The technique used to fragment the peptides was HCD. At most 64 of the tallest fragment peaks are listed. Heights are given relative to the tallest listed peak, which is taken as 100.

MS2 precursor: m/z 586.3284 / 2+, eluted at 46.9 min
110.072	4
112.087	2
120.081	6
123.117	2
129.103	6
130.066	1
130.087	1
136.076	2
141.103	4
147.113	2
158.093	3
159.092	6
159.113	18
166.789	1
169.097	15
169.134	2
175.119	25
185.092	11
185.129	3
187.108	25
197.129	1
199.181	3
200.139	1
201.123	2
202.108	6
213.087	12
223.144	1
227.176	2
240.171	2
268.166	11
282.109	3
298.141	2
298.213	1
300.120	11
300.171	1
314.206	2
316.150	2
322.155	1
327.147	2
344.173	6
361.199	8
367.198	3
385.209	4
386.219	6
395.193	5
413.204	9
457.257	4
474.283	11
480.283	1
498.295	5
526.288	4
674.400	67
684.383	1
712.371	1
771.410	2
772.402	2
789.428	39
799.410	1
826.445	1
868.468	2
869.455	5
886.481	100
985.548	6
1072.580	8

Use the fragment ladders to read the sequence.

The precursor appears at m/z 586.3284 with charge 2+; its neutral mass is 1170.642 Da.

y ladder, starting at 19.018 for water plus a proton, read from the C-terminus:
y1 175.119: +156.101 = R
y2 361.199: +186.080 = W
y3 474.283: +113.084 = L/I
y5 674.400: +200.117 = a gap, perhaps L/I + S, or T + V
y6 789.428: +115.028 = D
y7 886.481: +97.053 = P
y8 985.548: +99.067 = V
y9 1072.580: +87.032 = S
Whole peptide (MH+) minus the last y ion: 99.07 = V

The steps fix VSVPD[gap 200.117]LWR, where a mass stands for residues that they leave open. Leu and Ile weigh the same, so both are written L.

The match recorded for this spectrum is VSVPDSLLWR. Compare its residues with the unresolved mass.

200.117 Da is SL, whose residues add up to 200.116.
Its calculated mass is 1170.640 Da, and the precursor gives 1170.642.

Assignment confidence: 0.99
Peak assignments:
175.119  y(1)
361.199  y(2)
474.283  y(3)
674.400  y(5)
789.428  y(6)
886.481  y(7)
985.548  y(8)
1072.580  y(9)
187.108  b(2)
158.093  y(1)-NH3
344.173  y(2)-NH3
457.257  y(3)-NH3
771.410  y(6)-H2O
772.402  y(6)-NH3
868.468  y(7)-H2O
869.455  y(7)-NH3
169.097  b(2)-H2O
268.166  b(3)-H2O
159.113  a(2)
169.134  VP-CO internal
185.092  PD-CO internal
197.129  VP internal
199.181  LL-CO internal
201.123  SL internal
213.087  PD internal
227.176  LL internal
282.109  PDS-H2O internal
298.141  DSL-H2O internal
300.120  PDS internal
300.171  LW internal
314.206  SLL internal
316.150  DSL internal
413.204  PDSL internal
526.288  PDSLL internal
712.371  PDSLLW internal
112.087  R-NH3 immonium
159.092  W immonium